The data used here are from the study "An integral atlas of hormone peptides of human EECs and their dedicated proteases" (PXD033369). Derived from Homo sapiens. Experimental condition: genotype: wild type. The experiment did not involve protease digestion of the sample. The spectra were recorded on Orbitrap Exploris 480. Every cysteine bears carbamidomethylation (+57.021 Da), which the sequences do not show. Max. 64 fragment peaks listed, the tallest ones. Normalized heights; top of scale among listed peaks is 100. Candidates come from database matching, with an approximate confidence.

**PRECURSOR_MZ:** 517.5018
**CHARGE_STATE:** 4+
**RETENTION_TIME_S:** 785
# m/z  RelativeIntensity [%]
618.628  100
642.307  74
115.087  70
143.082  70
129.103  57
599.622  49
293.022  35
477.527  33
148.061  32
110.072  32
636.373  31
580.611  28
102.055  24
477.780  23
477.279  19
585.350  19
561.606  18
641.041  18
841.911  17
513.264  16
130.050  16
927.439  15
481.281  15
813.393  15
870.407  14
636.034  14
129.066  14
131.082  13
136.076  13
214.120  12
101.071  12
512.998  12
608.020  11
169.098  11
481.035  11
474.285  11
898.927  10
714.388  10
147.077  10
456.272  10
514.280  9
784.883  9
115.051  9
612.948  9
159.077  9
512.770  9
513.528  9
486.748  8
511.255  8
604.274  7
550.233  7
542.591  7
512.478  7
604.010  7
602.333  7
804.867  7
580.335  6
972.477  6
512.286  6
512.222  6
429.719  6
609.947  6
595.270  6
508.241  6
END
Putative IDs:
1. AAAGGGGGGGRYYGGGSEGGRAPK (prob. 0.90)
PTMs: none; Molecular formula: C85H131N31O30; Error: +5.0 ppm; Matched intensity: 59%; Backbone bonds with an ion: 10 of 23; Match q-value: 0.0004; Protein's organism: Homo sapiens; Observed mass: 2065.978 Da; Order not shown by the fragments: G9-Y13, G14-S17, G19-K24
What each peak is: 585.35 (y(6)), 714.39 (y(7) +E), 972.48 (y(11)), 486.75 (y(11) 2+), 784.88 (y(16) 2+), 813.39 (y(17) 2+ +G), 542.59 (y(17) 3+), 841.91 (y(18) 2+ +G), 561.61 (y(18) 3+), 870.41 (y(19) 2+ +G), 580.61 (y(19) 3+), 898.93 (y(20) 2+ +G), 599.62 (y(20) 3+), 927.44 (y(21) 2+ +G), 618.63 (y(21) 3+), 642.31 (y(22) 3+ +A), 143.08 (b(2) +AA), 214.12 (b(3) +A), 129.10 (y(1)-H2O), 115.09 (a(2)), 513.00 (prec-H2O 4+), 101.07 (int. AG-CO), 115.05 (int. GG), 129.07 (int. AG), 169.10 (int. AP), 102.06 (immonium E), 136.08 (immonium Y)